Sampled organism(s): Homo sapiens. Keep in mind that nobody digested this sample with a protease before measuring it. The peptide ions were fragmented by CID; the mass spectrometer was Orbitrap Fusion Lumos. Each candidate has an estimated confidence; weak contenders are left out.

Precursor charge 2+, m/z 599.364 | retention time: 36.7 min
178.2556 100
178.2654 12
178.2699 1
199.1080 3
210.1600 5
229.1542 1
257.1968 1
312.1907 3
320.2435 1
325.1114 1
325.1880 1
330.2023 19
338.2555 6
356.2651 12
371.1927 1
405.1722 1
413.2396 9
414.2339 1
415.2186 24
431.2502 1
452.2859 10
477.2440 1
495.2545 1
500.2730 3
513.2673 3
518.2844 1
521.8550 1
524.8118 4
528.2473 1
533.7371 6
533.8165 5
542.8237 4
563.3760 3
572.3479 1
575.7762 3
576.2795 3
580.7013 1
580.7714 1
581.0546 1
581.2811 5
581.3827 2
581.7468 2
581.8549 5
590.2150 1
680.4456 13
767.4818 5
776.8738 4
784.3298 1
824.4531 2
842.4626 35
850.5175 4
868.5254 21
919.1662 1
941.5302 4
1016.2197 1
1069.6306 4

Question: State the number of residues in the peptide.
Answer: Residues: 11.

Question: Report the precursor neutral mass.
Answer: The expression (m/z − 1.00728) × 2 evaluates to 1196.713 Da.

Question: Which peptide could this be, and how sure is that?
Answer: KKVPQVSTPTL - confident, 99%

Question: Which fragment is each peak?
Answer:
internal-TP	199.11
b2	257.20
y3-H2O	312.19
internal-VPQ	325.19
y3	330.20
b3-H2O	338.26
b3	356.27
y4-H2O	413.24
y4	431.25
y5-H2O	500.27
internal-PQVST	513.27
y5	518.28
b10-H2O++	524.81
b10++	533.82
b5	581.38
b6	680.45
b7	767.48
y8-H2O	824.45
y8	842.46
b8-H2O	850.52
b8	868.53
y9	941.53
y10	1069.63

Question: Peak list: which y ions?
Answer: y3, y4, y5, y8, y9 and y10.

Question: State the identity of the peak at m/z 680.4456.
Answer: Identity of m/z 680.4456: b6 - the first 6 residues (KKVPQV), charge 1+.